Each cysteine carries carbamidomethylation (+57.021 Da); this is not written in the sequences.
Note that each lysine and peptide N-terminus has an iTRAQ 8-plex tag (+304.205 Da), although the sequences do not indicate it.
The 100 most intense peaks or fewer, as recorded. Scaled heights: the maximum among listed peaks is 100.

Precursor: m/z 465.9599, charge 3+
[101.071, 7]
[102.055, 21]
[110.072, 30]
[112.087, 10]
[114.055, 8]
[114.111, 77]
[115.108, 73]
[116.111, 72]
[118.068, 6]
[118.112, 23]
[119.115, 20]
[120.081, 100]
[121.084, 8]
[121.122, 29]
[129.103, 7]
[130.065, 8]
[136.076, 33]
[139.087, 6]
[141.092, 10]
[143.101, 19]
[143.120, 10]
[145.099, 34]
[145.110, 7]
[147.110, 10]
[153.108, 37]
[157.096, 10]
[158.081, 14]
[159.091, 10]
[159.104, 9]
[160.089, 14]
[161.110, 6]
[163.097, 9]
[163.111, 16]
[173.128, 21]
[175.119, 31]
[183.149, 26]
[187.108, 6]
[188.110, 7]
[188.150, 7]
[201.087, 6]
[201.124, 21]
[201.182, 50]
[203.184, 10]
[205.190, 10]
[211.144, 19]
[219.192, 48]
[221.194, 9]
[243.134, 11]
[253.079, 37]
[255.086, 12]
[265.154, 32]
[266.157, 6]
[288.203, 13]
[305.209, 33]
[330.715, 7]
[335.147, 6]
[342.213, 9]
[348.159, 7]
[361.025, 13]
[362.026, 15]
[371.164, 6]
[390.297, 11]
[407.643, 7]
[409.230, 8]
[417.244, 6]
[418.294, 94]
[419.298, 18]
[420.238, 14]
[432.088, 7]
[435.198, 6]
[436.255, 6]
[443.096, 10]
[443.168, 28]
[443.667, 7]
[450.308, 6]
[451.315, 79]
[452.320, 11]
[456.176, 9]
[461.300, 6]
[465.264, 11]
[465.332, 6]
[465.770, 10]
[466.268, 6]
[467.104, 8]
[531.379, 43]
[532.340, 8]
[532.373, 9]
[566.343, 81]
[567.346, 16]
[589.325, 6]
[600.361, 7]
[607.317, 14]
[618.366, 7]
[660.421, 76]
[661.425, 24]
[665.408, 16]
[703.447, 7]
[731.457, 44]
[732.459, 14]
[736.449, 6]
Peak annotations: 451.315 [y1 +K] | 566.343 [y2 +D] | 665.408 [y3 +V] | 736.449 [y4 +A] | 418.294 [b1 +L] | 531.379 [b2 +L] | 660.421 [b3 +E] | 731.457 [b4 +A] | 390.297 [a1] | 102.055 [imm E] | 305.209 [intact tag] | 114.111 [tag reporter] | 115.108 [tag reporter] | 116.111 [tag reporter] | 118.112 [tag reporter] | 119.115 [tag reporter] | 121.122 [tag reporter] | 419.298 [b1 iso1] | 452.320 [y1 iso1] | 567.346 [y2 iso1] | 661.425 [b3 iso1] | 732.459 [b4 iso1]
Putative peptide: LLEAVDK
ID confidence: almost certain, 98%
Mods: only the fixed ones; Formula: C49[13C]14H110N14[15N]2O18; Monoisotopic mass: 1394.8594 Da; Explained intensity: 44%; Backbone bonds with an ion: 6 of 6; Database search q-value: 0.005; Protein: EH domain-containing protein 1 (C7M84_003308, A0A3R7N5R2); Organism: Penaeus vannamei; Residues whose order the peaks leave open: none

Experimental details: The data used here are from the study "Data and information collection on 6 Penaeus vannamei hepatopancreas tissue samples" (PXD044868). The sample was obtained from Penaeus vannamei. Sample conditions: material: hepatopancreas; treatment: white spot syndrome virus infection; time: 12 h post infection. Proteins were digested with trypsin. Spectra were acquired on Q Exactive HF.